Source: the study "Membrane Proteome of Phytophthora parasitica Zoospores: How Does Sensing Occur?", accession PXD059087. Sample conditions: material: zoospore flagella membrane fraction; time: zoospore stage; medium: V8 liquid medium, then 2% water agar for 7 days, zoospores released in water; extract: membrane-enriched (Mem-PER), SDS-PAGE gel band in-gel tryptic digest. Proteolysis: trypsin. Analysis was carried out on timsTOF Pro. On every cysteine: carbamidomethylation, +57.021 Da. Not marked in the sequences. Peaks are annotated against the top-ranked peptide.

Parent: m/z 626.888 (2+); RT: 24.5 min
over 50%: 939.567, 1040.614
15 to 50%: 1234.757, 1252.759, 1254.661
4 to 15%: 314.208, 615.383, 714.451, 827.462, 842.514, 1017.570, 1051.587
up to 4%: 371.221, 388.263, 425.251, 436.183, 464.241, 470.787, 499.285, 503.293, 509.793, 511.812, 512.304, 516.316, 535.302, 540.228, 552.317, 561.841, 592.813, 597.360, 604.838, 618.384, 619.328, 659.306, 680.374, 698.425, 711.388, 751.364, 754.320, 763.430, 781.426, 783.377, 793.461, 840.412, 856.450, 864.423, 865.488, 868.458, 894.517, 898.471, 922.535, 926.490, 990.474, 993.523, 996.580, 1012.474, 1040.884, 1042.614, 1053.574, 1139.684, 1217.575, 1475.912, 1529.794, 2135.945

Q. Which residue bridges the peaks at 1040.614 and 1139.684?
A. The spacing of 99.070 matches valine (V), whose residue mass is 99.068.

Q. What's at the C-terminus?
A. The residue is lysine (K).

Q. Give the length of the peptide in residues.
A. 11 amino acid residues.

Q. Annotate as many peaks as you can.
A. y4 = 516.316 | y5 = 615.383 | y6 = 714.451 | y7 = 842.514 | y8 = 939.567 | y9 = 1040.614 | y10 = 1139.684 | b3 = 314.208 | y4-17 = 499.285 | y8-17 = 922.535 | precursor = 1252.759 | internal-PQVVQ = 552.317 | internal-PQVVQQ = 680.374

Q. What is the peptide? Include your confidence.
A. IVTPQVVQQIK
ID confidence: secure, 99%
Other possibilities: none

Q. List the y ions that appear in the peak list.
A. y4, y5, y6, y7, y8, y9 and y10.